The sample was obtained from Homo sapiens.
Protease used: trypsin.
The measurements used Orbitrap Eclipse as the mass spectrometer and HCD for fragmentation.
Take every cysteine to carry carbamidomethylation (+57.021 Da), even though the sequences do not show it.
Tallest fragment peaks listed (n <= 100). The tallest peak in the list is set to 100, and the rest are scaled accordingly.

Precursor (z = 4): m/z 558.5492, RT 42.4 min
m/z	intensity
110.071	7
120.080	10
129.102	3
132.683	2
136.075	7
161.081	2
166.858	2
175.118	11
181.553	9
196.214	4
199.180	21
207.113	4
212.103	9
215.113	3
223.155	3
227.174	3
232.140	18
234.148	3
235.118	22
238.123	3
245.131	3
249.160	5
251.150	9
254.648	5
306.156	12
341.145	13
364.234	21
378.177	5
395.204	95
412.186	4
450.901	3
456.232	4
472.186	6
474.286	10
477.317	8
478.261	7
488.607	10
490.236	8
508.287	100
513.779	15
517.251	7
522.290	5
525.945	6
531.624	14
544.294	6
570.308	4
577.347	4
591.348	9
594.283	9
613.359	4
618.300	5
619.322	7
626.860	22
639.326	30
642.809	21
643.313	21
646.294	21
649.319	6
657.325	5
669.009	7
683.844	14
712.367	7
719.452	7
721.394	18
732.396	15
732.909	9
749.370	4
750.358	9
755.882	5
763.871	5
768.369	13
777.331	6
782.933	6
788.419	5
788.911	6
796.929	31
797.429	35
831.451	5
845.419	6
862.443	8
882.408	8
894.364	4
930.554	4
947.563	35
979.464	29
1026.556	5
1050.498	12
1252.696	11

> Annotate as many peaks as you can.
110.071 (immonium H) | 136.075 (immonium Y) | 175.118 (y1) | 199.180 (a2) | 212.103 (int PN) | 215.113 (y2-17) | 223.155 (int IH-28) | 227.174 (b2) | 232.140 (y2) | 235.118 (int PH) | 245.131 (int ML) | 251.150 (int IH) | 254.648 (y4^2) | 306.156 (int PHA) | 341.145 (int PNE) | 364.234 (b3) | 378.177 (y3-17) | 395.204 (y3) | 472.186 (int PNEM) | 474.286 (b8^2) | 477.317 (b4) | 488.607 (b13^3) | 490.236 (y8^2) | 508.287 (y4) | 517.251 (int PHAPN) | 531.624 (b14^3) | 591.348 (b10^2) | 594.283 (y10^2) | 626.860 (b11^2) | 639.326 (y5) | 642.809 (y11^2) | 643.313 (y11^2 M+1) | 646.294 (int PHAPNE) | 669.009 (y17^3) | 719.452 (b6) | 750.358 (y6-18) | 768.369 (y6) | 788.419 (b14-17^2) | 796.929 (b14^2) | 797.429 (b14^2 M+1) | 862.443 (b15^2) | 882.408 (y7) | 947.563 (b8) | 979.464 (y8) | 1050.498 (y9)

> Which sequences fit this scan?
* LIHLNKIDPHAPNEMLYGR (prob. 0.99)

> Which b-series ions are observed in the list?
b2, b3, b4, b6, b8, b10, b11, b13, b14 and b15.

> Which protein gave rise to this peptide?
Glutathione S-transferase LANCL1 (LANCL1, O43813), residues 137 to 155.

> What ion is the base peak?
Ion y4 is the peak at m/z 508.287: the last 4 residues (LYGR), charge 1+.